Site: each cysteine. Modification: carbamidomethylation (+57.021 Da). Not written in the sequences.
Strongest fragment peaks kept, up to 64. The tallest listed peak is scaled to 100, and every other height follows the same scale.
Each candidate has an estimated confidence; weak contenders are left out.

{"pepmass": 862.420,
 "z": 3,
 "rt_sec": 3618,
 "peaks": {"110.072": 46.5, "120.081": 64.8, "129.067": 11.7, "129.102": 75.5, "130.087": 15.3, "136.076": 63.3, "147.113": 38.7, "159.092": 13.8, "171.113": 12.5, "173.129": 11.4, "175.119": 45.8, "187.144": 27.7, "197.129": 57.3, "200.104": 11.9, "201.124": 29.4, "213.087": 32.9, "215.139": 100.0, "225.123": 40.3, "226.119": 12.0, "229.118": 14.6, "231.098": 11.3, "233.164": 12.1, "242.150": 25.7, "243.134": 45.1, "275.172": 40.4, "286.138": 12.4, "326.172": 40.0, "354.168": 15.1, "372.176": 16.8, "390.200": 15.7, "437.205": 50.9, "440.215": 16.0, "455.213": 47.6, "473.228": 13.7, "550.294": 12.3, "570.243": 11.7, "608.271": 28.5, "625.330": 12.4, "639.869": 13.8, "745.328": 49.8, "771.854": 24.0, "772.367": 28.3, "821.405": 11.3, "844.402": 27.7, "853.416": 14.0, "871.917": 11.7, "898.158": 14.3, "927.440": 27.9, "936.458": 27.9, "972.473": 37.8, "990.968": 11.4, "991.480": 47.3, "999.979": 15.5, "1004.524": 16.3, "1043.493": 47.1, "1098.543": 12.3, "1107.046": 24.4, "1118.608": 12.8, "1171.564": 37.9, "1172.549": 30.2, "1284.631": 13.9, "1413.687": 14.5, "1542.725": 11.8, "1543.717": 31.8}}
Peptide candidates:
1) ELETLQQTVEELQAQVHSMDGAK as its M+1 isotope 80%
2) ELETLQQ(deam)TVEELQAQVHSMDGAK 5%
The 1 Da shift has two readings: isotope or deamidation.
Protein match: GRIP1-associated protein 1 (GRIPAP1, Q4V328) | Residues: 500-522 | Species: Homo sapiens
Labelled peaks for the first candidate:
| m/z | ion |
|---|---|
| 215.139 | a2 |
| 129.102 | y1-H2O |
| 745.328 | y7 |
| 455.213 | b4-H2O |
| 991.480 | y18-NH3++ |
| 1043.493 | y10 |
| 110.072 | immonium H |
| 243.134 | b2 |
| 275.172 | y3 |
| 225.123 | b2-H2O |
| 147.113 | y1 |
| 1171.564 | b10 |
| 972.473 | y9 |
| 213.087 | int. ET-H2O |
| 1543.717 | y14 13C |
| 201.124 | y2-NH3 |
| 608.271 | y6 |
| 927.440 | y17-NH3++ |
| 844.402 | y8 |
| 242.150 | int. LQ |
| 1107.046 | y20++ |
| 771.854 | y14++ |
| 372.176 | b3 |
| 390.200 | y4 |
| 999.979 | y18++ |
| 130.087 | y1-NH3 |
| 354.168 | b3-H2O |
| 229.118 | int. VE |
| 1413.687 | b12 |
| 1284.631 | y12 |
| 473.228 | b4 |
| 1098.543 | y20-NH3++ |
| 200.104 | int. QA |
| 1542.725 | y14 |
| 129.067 | int. GA |
| 871.917 | y16++ |
| 990.968 | y18-H2O++ |
| 821.405 | y15++ |
| 231.098 | int. ET |

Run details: Organism: Homo sapiens. The digestion used trypsin. The fragmentation method was HCD.